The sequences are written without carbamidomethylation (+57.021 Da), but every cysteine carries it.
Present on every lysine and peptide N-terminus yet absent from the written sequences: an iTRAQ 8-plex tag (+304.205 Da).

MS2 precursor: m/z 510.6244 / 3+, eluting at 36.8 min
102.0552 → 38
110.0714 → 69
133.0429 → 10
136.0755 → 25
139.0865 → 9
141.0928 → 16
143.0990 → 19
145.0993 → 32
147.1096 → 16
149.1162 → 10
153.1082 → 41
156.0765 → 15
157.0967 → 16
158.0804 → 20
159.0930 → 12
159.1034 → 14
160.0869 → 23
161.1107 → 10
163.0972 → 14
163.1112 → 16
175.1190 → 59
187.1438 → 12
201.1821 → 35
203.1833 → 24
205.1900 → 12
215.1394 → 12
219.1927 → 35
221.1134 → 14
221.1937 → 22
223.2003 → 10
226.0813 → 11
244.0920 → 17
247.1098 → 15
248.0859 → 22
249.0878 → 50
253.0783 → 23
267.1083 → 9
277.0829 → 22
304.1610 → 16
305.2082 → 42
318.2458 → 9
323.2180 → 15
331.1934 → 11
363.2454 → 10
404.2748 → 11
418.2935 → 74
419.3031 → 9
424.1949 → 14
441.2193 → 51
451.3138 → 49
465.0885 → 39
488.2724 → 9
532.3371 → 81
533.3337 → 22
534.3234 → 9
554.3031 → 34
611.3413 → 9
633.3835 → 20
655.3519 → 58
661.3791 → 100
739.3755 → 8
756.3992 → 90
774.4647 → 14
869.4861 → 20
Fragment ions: y1 (175.1190) | y2 (304.1610) | y3 (441.2193) | y3++ (221.1134) | y4 (554.3031) | y5 (655.3519) | y6 (756.3992) | y7 (869.4861) | b1 (418.2935) | b2 (532.3371) | b3 (661.3791) | b4 (774.4647) | y3-NH3 (424.1949) | y6-NH3 (739.3755) | a3 (633.3835) | internal LT-CO (187.1438) | internal LT (215.1394) | internal NE-H2O (226.0813) | internal NE (244.0920) | internal HE (267.1083) | imm. E (102.0552) | imm. H (110.0714)
First choice: LNELTTIHER
Estimated confidence: high, 99%
Modified residues: only the fixed ones | Molecular formula: C59[13C]7H112N19[15N]O21 | Mass error: -0.2 ppm | Explained intensity: 50% | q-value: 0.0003 | From protein: Kinesin-like protein (C7M84_001927, A0A423TSE4) | Residues: 757-766 | Organism: Penaeus vannamei | Observed mass: 1528.851 Da | Order not fixed by the main ion series: none

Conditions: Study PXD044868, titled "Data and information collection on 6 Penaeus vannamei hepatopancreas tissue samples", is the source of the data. Organism(s): Penaeus vannamei. Recorded for this sample: material: hepatopancreas; treatment: white spot syndrome virus infection; time: 12 h post infection. Enzyme: trypsin. Analysis was carried out on Q Exactive HF.